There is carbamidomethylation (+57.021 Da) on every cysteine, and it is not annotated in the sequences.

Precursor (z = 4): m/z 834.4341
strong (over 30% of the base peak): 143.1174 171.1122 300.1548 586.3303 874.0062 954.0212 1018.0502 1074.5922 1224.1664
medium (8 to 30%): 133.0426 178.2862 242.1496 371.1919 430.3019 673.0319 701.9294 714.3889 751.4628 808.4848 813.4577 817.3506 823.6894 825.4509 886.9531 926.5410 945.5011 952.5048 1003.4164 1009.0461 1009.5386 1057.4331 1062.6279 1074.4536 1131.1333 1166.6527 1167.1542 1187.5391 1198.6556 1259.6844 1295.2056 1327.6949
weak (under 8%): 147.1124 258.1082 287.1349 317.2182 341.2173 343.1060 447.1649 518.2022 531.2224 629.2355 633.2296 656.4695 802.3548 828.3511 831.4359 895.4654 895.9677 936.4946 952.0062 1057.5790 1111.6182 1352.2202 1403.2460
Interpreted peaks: 133.04: imm(C(cam)), 143.12: a2, 147.11: y1, 171.11: b2, 242.15: internal LQ, 258.11: internal AAD, 287.13: internal TNA, 300.15: b3, 317.22: y3, 371.19: b4, 430.30: y4, 447.16: internal ACTN, 531.22: b5, 656.47: y6, 701.93: y13++, 751.46: y14++, 808.48: y15++, 817.35: b8, 874.01: y16++, 945.50: y17-NH3++, 954.02: y17++, 1003.42: b10, 1009.05: y18-H2O++, 1009.54: y18-NH3++, 1018.05: y18++, 1057.43: b11-NH3, 1062.63: y10, 1074.45: b11, 1074.59: y19++, 1131.13: y20++, 1166.65: y21++, 1167.15: y21++ isotope, 1187.54: b12, 1224.17: y22++, 1259.68: y23++, 1295.21: y24++, 1352.22: y25++
Candidate: GIEACTNAADALLQCMNVALRPGHDLLLAVK - confident
Modified residues: only the fixed ones
Chemical formula: C142H240N42O44S3
Intensity explained: 75%
Backbone bonds with an ion: 22 of 30
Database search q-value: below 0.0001
Protein match: Exocyst complex component 1 (EXOC1, Q9NV70)
Position in protein: 300-330

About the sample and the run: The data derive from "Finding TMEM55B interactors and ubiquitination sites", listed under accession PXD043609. The sample under study is from Homo sapiens. Experimental condition: strain: U2OS; material: cells; genotype: overexpression of TMEM55B-GFP; extract: GFP immunoprecipitation, gel bands. For digestion, trypsin was used. Peptides were fragmented with HCD and the spectra were recorded on Orbitrap Fusion Lumos.